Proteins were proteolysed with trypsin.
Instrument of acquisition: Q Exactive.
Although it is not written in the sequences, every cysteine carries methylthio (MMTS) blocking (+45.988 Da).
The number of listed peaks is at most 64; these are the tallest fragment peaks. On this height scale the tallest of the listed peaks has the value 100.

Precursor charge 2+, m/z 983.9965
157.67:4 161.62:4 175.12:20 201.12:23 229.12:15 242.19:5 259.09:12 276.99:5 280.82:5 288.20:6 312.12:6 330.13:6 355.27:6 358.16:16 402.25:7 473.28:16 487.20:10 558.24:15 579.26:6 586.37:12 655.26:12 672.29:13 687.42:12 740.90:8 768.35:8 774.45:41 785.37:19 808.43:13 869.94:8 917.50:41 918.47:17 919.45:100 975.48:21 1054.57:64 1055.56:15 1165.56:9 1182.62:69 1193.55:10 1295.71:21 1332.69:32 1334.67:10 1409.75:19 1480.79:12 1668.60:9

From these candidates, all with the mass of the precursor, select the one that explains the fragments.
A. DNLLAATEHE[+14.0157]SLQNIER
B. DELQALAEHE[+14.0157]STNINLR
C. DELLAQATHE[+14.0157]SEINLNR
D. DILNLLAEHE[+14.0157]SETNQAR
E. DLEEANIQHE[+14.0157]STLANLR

E, which is DLEEANIQHE[+14.0157]STLANLR. Counting the matched b and y ions gives 1 for A, 4 for B, 3 for C, 3 for D and 22 for E.

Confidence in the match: 90%
Fragment ions:
| m/z | ion |
|---|---|
| 175.12 | y1 |
| 288.20 | y2 |
| 402.25 | y3 |
| 473.28 | y4 |
| 586.37 | y5 |
| 687.42 | y6 |
| 774.45 | y7 |
| 917.50 | y8 |
| 1054.57 | y9 |
| 1182.62 | y10 |
| 1295.71 | y11 |
| 1409.75 | y12 |
| 1480.79 | y13 |
| 740.90 | y13^2+ |
| 869.94 | y15^2+ |
| 229.12 | b2 |
| 358.16 | b3 |
| 487.20 | b4 |
| 558.24 | b5 |
| 672.29 | b6 |
| 785.37 | b7 |
| 1193.55 | b10 |
| 655.26 | b6-NH3 |
| 768.35 | b7-NH3 |
| 201.12 | a2 |
| 975.48 | parent-NH3^2+ |
| 259.09 | internal-EE |
| 312.12 | internal-EEA-H2O |
| 330.13 | internal-EEA |